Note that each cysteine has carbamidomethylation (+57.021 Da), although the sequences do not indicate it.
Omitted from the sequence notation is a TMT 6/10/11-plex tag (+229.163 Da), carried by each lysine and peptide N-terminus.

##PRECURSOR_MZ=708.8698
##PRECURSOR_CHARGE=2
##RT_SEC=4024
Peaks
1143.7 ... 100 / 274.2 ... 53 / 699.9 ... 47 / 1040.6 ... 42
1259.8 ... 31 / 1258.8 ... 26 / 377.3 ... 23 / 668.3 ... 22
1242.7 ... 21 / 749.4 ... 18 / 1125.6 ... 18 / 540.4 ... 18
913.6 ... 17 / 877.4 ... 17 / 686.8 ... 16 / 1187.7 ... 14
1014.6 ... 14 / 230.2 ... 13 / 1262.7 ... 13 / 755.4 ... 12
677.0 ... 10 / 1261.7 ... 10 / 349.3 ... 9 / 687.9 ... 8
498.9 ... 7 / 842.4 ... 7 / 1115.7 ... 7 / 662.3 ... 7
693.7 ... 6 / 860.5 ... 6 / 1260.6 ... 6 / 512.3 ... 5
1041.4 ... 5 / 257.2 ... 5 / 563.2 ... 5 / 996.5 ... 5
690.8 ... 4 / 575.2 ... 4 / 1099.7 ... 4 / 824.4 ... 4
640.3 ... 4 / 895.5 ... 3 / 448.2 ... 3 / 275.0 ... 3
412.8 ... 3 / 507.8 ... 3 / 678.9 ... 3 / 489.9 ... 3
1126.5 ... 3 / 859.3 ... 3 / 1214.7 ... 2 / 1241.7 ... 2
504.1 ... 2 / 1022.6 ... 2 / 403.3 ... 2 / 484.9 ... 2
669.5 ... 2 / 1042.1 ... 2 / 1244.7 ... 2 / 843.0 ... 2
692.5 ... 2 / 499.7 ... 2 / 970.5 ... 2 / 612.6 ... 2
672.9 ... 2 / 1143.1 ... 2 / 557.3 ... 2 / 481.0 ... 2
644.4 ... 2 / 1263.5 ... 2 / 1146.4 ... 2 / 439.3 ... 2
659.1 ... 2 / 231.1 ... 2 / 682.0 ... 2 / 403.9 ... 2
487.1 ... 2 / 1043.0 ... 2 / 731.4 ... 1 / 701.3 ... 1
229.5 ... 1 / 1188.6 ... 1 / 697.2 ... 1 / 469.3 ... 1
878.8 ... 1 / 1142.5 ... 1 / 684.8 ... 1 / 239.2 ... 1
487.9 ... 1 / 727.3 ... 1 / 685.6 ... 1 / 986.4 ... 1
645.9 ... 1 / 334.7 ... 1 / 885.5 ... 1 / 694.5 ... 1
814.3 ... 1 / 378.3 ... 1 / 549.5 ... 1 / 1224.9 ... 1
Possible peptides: {"FYQSSATEVR": "99%"}
PTMs: only the fixed ones; Monoisotopic mass: 1415.7248 Da; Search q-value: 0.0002; Residues the ladder does not order: none
Annotation:
  274.2 y2
  403.3 y3
  662.3 y6
  749.4 y7
  877.4 y8
  1040.6 y9
  377.3 b1
  540.4 b2
  668.3 b3
  755.4 b4
  842.4 b5
  913.6 b6
  1014.6 b7
  1143.7 b8
  1242.7 b9
  257.2 y2-NH3
  860.5 y8-NH3
  1022.6 y9-H2O
  824.4 b5-H2O
  895.5 b6-H2O
  996.5 b7-H2O
  1125.6 b8-H2O
  349.3 a1
  640.3 a3
  1115.7 a8
  1214.7 a9
  699.9 prec-H2O++
  378.3 b1 isotope
  669.5 b3 isotope

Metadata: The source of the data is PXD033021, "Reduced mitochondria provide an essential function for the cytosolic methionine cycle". Sampled organism(s): Paratrimastix pyriformis. Sample details: material: cells; tmt channels: differential centrifugation subcellular fractions (LOPIT). Proteolysis: trypsin. MS2 spectra: CID, acquired on Orbitrap Fusion. Fragments were measured at unit resolution, so match them within 0.5 m/z.